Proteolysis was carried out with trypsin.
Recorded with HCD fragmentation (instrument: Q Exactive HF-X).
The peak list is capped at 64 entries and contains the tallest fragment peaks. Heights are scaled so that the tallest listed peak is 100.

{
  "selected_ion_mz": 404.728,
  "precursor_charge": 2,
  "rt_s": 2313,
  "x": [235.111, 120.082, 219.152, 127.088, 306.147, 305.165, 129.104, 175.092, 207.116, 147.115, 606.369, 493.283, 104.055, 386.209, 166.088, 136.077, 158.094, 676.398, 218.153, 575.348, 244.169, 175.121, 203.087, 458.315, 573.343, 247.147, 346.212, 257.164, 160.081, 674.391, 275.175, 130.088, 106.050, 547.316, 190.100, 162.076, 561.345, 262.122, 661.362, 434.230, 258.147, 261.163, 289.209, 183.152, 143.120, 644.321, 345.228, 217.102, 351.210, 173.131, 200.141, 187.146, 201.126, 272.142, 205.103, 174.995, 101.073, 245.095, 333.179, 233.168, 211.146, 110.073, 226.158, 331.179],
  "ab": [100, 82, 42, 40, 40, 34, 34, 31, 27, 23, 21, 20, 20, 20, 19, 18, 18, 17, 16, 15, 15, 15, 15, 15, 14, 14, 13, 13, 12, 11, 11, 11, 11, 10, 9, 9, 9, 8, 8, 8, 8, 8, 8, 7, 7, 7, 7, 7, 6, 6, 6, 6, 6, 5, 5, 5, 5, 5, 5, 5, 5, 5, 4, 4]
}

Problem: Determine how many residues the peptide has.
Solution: Residues: 7.

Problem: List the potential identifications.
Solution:
1. AMIFAQK	0.99

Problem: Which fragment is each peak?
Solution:
ion	m/z
immonium Q	101.07
immonium M	104.06
immonium F	120.08
y1-18	129.10
y1-17	130.09
y1	147.12
a2	175.09
b2	203.09
y4^2+	247.15
y2-18	257.16
y2-17	258.15
y2	275.18
y3	346.21
y4	493.28
y5	606.37
Apparently also in the isolation window: MTDLGIR, charge 2, m/z 403.22; its peaks: y1 175.12, y3 345.23, y4 458.32, y5 573.34, y6 674.39